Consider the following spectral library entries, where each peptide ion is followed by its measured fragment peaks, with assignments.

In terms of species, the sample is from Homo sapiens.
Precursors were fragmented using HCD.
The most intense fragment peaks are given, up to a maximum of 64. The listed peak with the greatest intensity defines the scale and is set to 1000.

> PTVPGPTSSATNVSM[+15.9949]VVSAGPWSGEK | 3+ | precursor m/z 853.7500
(181.098, 135) (b2-H2O)
(183.150, 43)
(199.109, 62) (b2)
(211.145, 68)
(217.065, 56) (int. SM[+15.9949]-H2O)
(235.076, 79) (int. SM[+15.9949])
(268.167, 43)
(280.167, 223) (b3-H2O)
(298.178, 258) (b3)
(312.193, 86)
(333.178, 62) (y3)
(334.145, 83) (int. VSM[+15.9949])
(420.211, 115) (y4)
(447.259, 166)
(546.775, 53)
(605.313, 190)
(633.342, 99)
(639.823, 102)
(648.828, 45)
(650.353, 47) (b7)
(687.226, 125)
(688.851, 44)
(690.362, 345)
(703.345, 165) (y6)
(704.831, 61)
(705.237, 129)
(713.341, 126)
(737.391, 45) (b8)
(759.380, 50)
(760.366, 563) (y7)
(771.881, 45)
(777.393, 1000)
(800.309, 158)
(813.380, 79)
(818.315, 134)
(826.444, 50)
(831.404, 262) (y8)
(836.387, 59)
(844.434, 47)
(845.394, 178)
(890.478, 470)
(895.451, 91) (b10)
(912.448, 134)
(913.417, 99)
(918.436, 594) (y9)
(931.408, 91)
(978.498, 40) (b11-H2O)
(981.474, 60)
(996.503, 69) (b11)
(999.487, 55) (y10-H2O)
(1000.441, 46)
(1003.562, 252)
(1017.506, 462) (y10)
(1097.514, 42)
(1110.549, 156) (b12)
(1116.574, 146) (y11)
(1128.498, 52)
(1209.616, 156) (b13)
(1245.583, 44)
(1263.607, 60) (y12)
(1278.634, 53) (b14-H2O)
(1323.642, 52)
(1350.643, 110) (y13)
(1393.694, 49)
Est. probability: 99%

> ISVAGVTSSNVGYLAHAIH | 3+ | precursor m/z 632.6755
(110.072, 193) (immonium H)
(129.103, 130)
(136.077, 205) (immonium Y)
(143.119, 96) (int. VA-CO)
(156.078, 622) (y1)
(159.114, 170) (int. SV-CO)
(171.114, 110) (int. VA)
(173.129, 278) (a2)
(183.114, 219) (b2-H2O)
(183.150, 116)
(186.125, 176) (int. NV-CO)
(187.109, 168) (int. SV)
(201.124, 542) (b2)
(214.120, 91) (int. NV)
(228.135, 247) (int. VAG)
(258.142, 175)
(269.163, 134) (y2)
(282.183, 623) (b3-H2O)
(283.146, 164)
(297.158, 245)
(299.209, 102)
(300.192, 189) (b3)
(311.174, 105)
(315.168, 154) (int. SVAG)
(322.189, 81) (y3-H2O)
(329.183, 118) (int. AGVT)
(340.199, 187) (y3)
(390.165, 94) (int. TSSN)
(393.226, 139) (int. LAHA)
(396.228, 187)
(454.984, 74)
(477.259, 284) (y4)
(489.236, 131)
(506.310, 83)
(542.276, 81)
(548.298, 360) (y5)
(591.311, 112) (y11^2+)
(613.310, 188)
(634.825, 184) (y12^2+)
(661.382, 259) (y6)
(676.839, 75) (y13-NH3^2+)
(685.350, 381) (y13^2+)
(685.851, 423) (y13^2+ M+1)
(716.360, 66)
(726.397, 311)
(734.886, 67) (y14^2+)
(755.388, 70)
(763.396, 311) (y15^2+)
(798.914, 231) (y16^2+)
(799.415, 310) (y16^2+ M+1)
(824.447, 195) (y7)
(848.441, 107) (y17^2+)
(848.765, 71)
(881.468, 1000) (y8)
(939.495, 77)
(955.564, 187)
(978.462, 108)
(980.539, 233) (y9)
(989.488, 74)
(1094.591, 144) (y10)
(1181.614, 191) (y11)
(1214.622, 86)
(1268.648, 220) (y12)
(1369.697, 209) (y13)
Est. probability: 99%

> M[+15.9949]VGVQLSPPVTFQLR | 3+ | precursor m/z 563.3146
(110.072, 109)
(120.082, 139) (immonium F)
(129.103, 81) (int. VG-CO)
(130.087, 71)
(134.994, 62)
(136.076, 68)
(141.103, 50)
(143.119, 335)
(147.114, 88)
(157.098, 61) (int. VG)
(159.093, 199)
(169.135, 117) (int. PV-CO)
(171.114, 184)
(175.120, 186) (y1)
(185.093, 110) (int. SP)
(186.038, 55)
(197.130, 98) (int. PV)
(199.182, 217)
(201.125, 67) (int. LS)
(219.117, 153) (a2)
(227.176, 94)
(233.167, 82)
(247.112, 114) (b2)
(251.152, 97)
(284.011, 65)
(284.162, 162)
(285.156, 71) (int. GVQ)
(302.173, 73)
(304.134, 102) (b3)
(304.164, 66)
(333.179, 62)
(334.192, 52)
(337.189, 84)
(355.200, 100)
(357.188, 121)
(373.155, 55)
(375.210, 85) (a4)
(403.203, 145) (b4)
(430.755, 213) (y7^2+)
(432.223, 91)
(454.269, 106)
(479.283, 1000) (y8^2+)
(509.249, 52)
(519.255, 633)
(531.264, 262) (b5)
(567.354, 56)
(572.355, 71)
(632.339, 267)
(644.350, 113) (b6)
(664.382, 448) (y5)
(713.371, 164) (b7-H2O)
(714.364, 75)
(731.386, 77) (b7)
(743.369, 59)
(761.381, 183)
(763.451, 196) (y6)
(826.293, 91)
(860.504, 894) (y7)
(862.372, 77)
(919.399, 463)
(957.558, 518) (y8)
(1044.591, 51) (y9)
(1105.478, 276)
(1218.560, 106)
Est. probability: 99%

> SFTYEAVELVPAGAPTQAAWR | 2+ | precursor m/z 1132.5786
(175.120, 13) (y1)
(265.119, 11) (int. TY)
(293.114, 11) (int. YE)
(318.145, 18) (b3-H2O)
(336.157, 12) (b3)
(361.199, 11) (y2)
(364.151, 25) (int. YEA)
(394.163, 12) (int. TYE)
(432.236, 11) (y3)
(447.190, 12)
(465.200, 17) (int. TYEA)
(481.211, 18) (b4-H2O)
(503.273, 11) (y4)
(546.256, 13)
(564.271, 11)
(592.260, 12)
(610.252, 39) (b5-H2O)
(628.262, 20) (b5)
(663.277, 20)
(681.290, 67) (b6-H2O)
(693.314, 14)
(699.301, 38) (b6)
(753.354, 11)
(762.347, 19)
(780.358, 52) (b7-H2O)
(788.387, 12)
(798.368, 38) (b7)
(828.342, 10)
(829.438, 68) (y7)
(891.389, 16)
(900.466, 18) (y8)
(909.402, 57) (b8-H2O)
(911.443, 11)
(927.413, 55) (b8)
(941.429, 12)
(957.494, 37) (y9)
(1004.471, 14)
(1022.486, 42) (b9-H2O)
(1028.536, 18) (y10)
(1040.499, 61) (b9)
(1107.570, 10) (y11-H2O)
(1108.558, 20) (y11-NH3)
(1121.562, 15) (b10-H2O)
(1125.585, 1000) (y11)
(1139.570, 19) (b10)
(1224.653, 152) (y12)
(1337.735, 68) (y13)
(1466.781, 74) (y14)
(1565.849, 25) (y15)
(1636.889, 12) (y16)
(1637.863, 14)
Est. probability: 98%